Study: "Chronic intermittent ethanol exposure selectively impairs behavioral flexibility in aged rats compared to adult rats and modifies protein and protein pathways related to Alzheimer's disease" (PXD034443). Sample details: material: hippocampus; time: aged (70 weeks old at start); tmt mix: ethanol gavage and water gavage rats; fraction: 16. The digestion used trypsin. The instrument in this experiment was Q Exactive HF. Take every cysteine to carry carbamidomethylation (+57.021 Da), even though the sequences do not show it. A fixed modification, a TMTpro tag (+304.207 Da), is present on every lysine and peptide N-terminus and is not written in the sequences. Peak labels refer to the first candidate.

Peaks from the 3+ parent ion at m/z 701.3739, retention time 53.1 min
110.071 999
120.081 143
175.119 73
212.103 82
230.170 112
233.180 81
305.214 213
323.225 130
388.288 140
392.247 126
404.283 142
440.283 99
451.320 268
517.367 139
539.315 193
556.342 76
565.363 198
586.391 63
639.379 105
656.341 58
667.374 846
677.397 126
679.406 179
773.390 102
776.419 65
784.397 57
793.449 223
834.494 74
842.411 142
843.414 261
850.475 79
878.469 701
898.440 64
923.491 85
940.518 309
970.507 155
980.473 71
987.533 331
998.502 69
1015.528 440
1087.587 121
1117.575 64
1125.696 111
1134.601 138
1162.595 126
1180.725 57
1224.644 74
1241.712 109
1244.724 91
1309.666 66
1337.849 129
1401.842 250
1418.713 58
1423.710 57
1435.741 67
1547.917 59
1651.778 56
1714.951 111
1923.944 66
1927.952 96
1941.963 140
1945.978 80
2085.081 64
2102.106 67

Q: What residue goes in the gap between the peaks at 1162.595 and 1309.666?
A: That is a gap of 147.071, so it matches phenylalanine (F) (residue mass 147.068).

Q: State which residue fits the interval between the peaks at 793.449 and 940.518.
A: Here the gap is 147.069, a match for phenylalanine (F) with its residue mass of 147.068.

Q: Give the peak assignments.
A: imm H (110.071), imm F (120.081), internal-PN (212.103), cleaved tag (305.214), b1 (392.247), y1 (451.320), b2 (539.315), y2 (565.363), a3 (639.379), b3 (667.374), y3 (679.406), y4-NH3 (776.419), y4 (793.449), a5 (850.475), b5 (878.469), y5-NH3 (923.491), y5 (940.518), a6 (987.533), b6-NH3 (998.502), b6 (1015.528), y6 (1087.587), a7 (1134.601), b7 (1162.595), y7 (1224.644), b8 (1309.666), y9-NH3 (1418.713), b9 (1423.710), y9 (1435.741), prec (2102.106)

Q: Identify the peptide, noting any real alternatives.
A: SFQPNHFFNNNK
Posterior probability: 0.99

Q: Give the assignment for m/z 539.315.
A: What appears at m/z 539.315 is b2, namely the first 2 residues (SF), charge 1+.

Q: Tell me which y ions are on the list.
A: y1, y2, y3, y4, y5, y6, y7 and y9.

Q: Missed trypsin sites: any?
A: None present.